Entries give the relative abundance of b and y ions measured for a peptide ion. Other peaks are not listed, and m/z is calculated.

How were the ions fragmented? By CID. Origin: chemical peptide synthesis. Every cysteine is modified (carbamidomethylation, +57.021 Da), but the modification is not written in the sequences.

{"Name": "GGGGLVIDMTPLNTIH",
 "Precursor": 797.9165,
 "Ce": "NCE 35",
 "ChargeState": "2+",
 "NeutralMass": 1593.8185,
 "masses": [229.093, 269.161, 342.177, 370.208, 441.246, 484.251, 521.255, 554.330, 597.336, 627.332, 669.357, 683.874, 694.388, 712.384, 769.406, 800.397, 901.445, 926.476, 998.498, 1041.503, 1111.582, 1154.587, 1225.625, 1253.656, 1326.672, 1366.740, 1423.761, 1439.756, 1480.783, 1537.804],
 "heights": [1, 1, 13, 4, 33, 6, 3, 26, 5, 2, 15, 2, 100, 1, 75, 1, 42, 30, 1, 90, 4, 92, 4, 29, 2, 1, 1, 10, 1, 1],
 "ann": ["b4", "y2", "b5", "y3", "b6", "y4", "y9++", "b7", "y5", "y11++", "b8", "y12++", "y6", "y13++", "y15++", "b9", "b10", "y8", "b11", "y9", "b12", "y10", "b13", "y11", "b14", "y12", "y13", "b15", "y14", "y15"]}

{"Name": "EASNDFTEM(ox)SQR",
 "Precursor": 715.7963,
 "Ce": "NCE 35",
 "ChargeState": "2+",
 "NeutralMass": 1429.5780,
 "masses": [288.119, 303.178, 384.171, 390.210, 402.162, 457.705, 515.219, 517.189, 537.245, 572.240, 615.756, 651.275, 664.257, 666.288, 765.305, 767.335, 894.348, 914.404, 1029.431, 1041.383, 1128.415, 1143.474, 1230.505, 1256.474, 1301.543],
 "heights": [1, 7, 8, 33, 2, 1, 3, 8, 42, 12, 75, 6, 10, 62, 4, 100, 5, 48, 35, 5, 2, 10, 7, 6, 1],
 "ann": ["b3", "y2", "y6++", "y3", "b4", "y7++", "y8++", "b5", "y4", "y9++", "y10++", "y11++", "b6", "y5", "b7", "y6", "b8", "y7", "y8", "b9", "b10", "y9", "y10", "b11", "y11"]}

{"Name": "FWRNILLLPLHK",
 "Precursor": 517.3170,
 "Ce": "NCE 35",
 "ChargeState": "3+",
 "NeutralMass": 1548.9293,
 "masses": [147.113, 199.132, 247.658, 284.172, 304.200, 334.155, 359.195, 397.256, 415.737, 417.284, 472.279, 490.256, 494.309, 528.821, 577.348, 604.299, 607.393, 608.898, 702.419, 717.383, 720.477, 830.467, 833.561, 943.551, 946.645, 1056.635, 1266.772],
 "heights": [2, 4, 4, 3, 5, 3, 9, 1, 17, 5, 33, 24, 100, 6, 2, 10, 31, 7, 19, 23, 61, 22, 8, 15, 1, 4, 1],
 "ann": ["y1", "y3++", "y4++", "y2", "y5++", "b2", "b5++", "y3", "b6++", "y7++", "b7++", "b3", "y4", "b8++", "b9++", "b4", "y5", "y10++", "b11++", "b5", "y6", "b6", "y7", "b7", "y8", "b8", "b10"]}

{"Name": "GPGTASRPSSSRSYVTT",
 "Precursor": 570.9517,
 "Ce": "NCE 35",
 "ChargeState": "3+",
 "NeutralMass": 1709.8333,
 "masses": [212.103, 221.113, 313.151, 314.164, 320.182, 362.690, 384.188, 406.206, 471.220, 483.245, 493.239, 494.241, 542.767, 570.277, 571.289, 620.818, 627.321, 664.334, 696.337, 699.852, 724.374, 726.378, 745.871, 750.376, 778.887, 796.395, 811.406, 813.410, 827.413, 898.438, 900.442, 985.470, 987.474, 1084.527],
 "heights": [2, 5, 6, 2, 1, 1, 3, 1, 3, 2, 2, 4, 5, 1, 1, 4, 2, 27, 10, 81, 1, 1, 76, 22, 100, 55, 1, 1, 1, 1, 1, 1, 1, 1],
 "ann": ["b3", "y2", "b4", "b7++", "y3", "b8++", "b5", "b9++", "b6", "y4", "b11++", "y9++", "y10++", "y5", "b12++", "y11++", "b7", "y12++", "b14++", "y13++", "b8", "y6", "b15++", "y14++", "y15++", "b16++", "b9", "y7", "y16++", "b10", "y8", "b11", "y9", "y10"]}

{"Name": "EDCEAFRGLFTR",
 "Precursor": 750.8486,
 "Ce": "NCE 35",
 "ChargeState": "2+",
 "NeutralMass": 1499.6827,
 "masses": [245.077, 276.167, 375.224, 405.107, 423.235, 448.759, 483.193, 484.277, 534.150, 536.319, 539.735, 548.799, 593.341, 605.187, 613.269, 628.814, 686.327, 752.256, 896.510, 908.357, 965.378, 967.547, 1078.462, 1096.590, 1225.531, 1256.620, 1326.578, 1371.647],
 "heights": [1, 1, 1, 1, 2, 1, 1, 10, 1, 1, 1, 1, 9, 1, 1, 100, 14, 1, 1, 3, 1, 1, 2, 1, 2, 1, 2, 1],
 "ann": ["b2", "y2", "y6++", "b3", "y3", "y7++", "b8++", "y8++", "b4", "y4", "b9++", "y9++", "y5", "b5", "b10++", "y10++", "y11++", "b6", "y7", "b7", "b8", "y8", "b9", "y9", "b10", "y10", "b11", "y11"]}

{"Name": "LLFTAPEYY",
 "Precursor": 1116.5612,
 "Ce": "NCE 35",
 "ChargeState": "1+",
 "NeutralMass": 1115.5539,
 "masses": [345.145, 374.244, 474.187, 475.292, 546.329, 571.240, 642.277, 643.381, 743.325, 772.424, 890.393, 935.487, 1003.477],
 "heights": [6, 1, 1, 1, 10, 100, 13, 1, 6, 4, 12, 23, 1],
 "ann": ["y2", "b3", "y3", "b4", "b5", "y4", "y5", "b6", "y6", "b7", "y7", "b8", "y8"]}

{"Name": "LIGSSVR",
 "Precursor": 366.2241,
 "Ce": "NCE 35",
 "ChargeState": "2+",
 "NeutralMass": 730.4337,
 "masses": [175.119, 224.629, 227.175, 274.187, 284.197, 309.682, 361.219, 371.229, 448.251, 458.261, 505.273, 557.329, 618.357],
 "heights": [1, 1, 40, 1, 1, 1, 1, 1, 2, 1, 100, 1, 2],
 "ann": ["y1", "y4++", "b2", "y2", "b3", "y6++", "y3", "b4", "y4", "b5", "y5", "b6", "y6"]}